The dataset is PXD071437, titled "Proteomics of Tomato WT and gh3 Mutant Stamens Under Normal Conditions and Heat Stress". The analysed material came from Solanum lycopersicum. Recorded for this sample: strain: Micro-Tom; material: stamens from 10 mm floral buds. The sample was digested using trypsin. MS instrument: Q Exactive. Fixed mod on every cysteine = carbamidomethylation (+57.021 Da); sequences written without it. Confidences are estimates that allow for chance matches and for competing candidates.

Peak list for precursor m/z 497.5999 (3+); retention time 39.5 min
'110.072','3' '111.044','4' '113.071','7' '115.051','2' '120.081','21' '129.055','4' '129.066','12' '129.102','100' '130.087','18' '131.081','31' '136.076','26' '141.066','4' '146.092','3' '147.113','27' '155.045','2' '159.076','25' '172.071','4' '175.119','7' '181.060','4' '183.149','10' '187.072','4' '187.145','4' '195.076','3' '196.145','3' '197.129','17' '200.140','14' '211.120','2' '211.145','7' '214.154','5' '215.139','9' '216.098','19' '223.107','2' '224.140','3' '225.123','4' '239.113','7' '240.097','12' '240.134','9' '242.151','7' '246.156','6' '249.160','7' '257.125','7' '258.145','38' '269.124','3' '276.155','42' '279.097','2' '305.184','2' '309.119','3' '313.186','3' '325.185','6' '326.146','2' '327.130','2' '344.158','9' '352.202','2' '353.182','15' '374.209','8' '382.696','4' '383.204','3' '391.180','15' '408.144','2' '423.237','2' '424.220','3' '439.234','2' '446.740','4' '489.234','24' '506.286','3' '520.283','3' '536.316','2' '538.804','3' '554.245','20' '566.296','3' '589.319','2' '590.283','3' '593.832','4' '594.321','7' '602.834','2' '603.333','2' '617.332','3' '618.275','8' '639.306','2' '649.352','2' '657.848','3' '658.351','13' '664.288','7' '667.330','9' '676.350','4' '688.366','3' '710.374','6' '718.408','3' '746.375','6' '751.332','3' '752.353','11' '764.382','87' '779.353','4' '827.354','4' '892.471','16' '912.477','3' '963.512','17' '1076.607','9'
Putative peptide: ASQQLAKPLYDEK
Confidence: 99%
Lower-ranked matches: none found
Monoisotopic mass: 1489.7777 Da
Mass error: +0.1 ppm
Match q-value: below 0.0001
Species: Solanum lycopersicum
Residues whose order the peaks leave open: none
Identified fragments:
| m/z | ion |
|---|---|
| 129.102 | y1-H2O+ |
| 130.087 | y1-NH3+ |
| 131.081 | a2+ |
| 136.076 | Imm-Y |
| 141.066 | b2-H2O+ |
| 147.113 | y1+ |
| 159.076 | b2+ |
| 183.149 | int PL-CO |
| 200.140 | int AK |
| 211.145 | int PL |
| 214.154 | int QL-CO |
| 216.098 | int SQ |
| 242.151 | int QL |
| 257.125 | int QQ |
| 258.145 | y2-H2O+ |
| 269.124 | b3-H2O+ |
| 276.155 | y2+ |
| 279.097 | int YD |
| 313.186 | int QLA |
| 326.146 | int SQQ-H2O |
| 344.158 | int SQQ |
| 374.209 | int PLY |
| 382.696 | y6++ |
| 391.180 | y3+ |
| 446.740 | y7++ |
| 489.234 | int PLYD |
| 538.804 | y9++ |
| 554.245 | y4+ |
| 593.832 | y10-H2O++ |
| 594.321 | y10-NH3++ |
| 602.834 | y10++ |
| 603.333 | y10++ 13C |
| 618.275 | int PLYDE |
| 657.848 | y11-H2O++ |
| 658.351 | y11-NH3++ |
| 667.330 | y5+ |
| 710.374 | y12++ |
| 746.375 | y6-H2O+ |
| 764.382 | y6+ |
| 892.471 | y7+ |
| 963.512 | y8+ |
| 1076.607 | y9+ |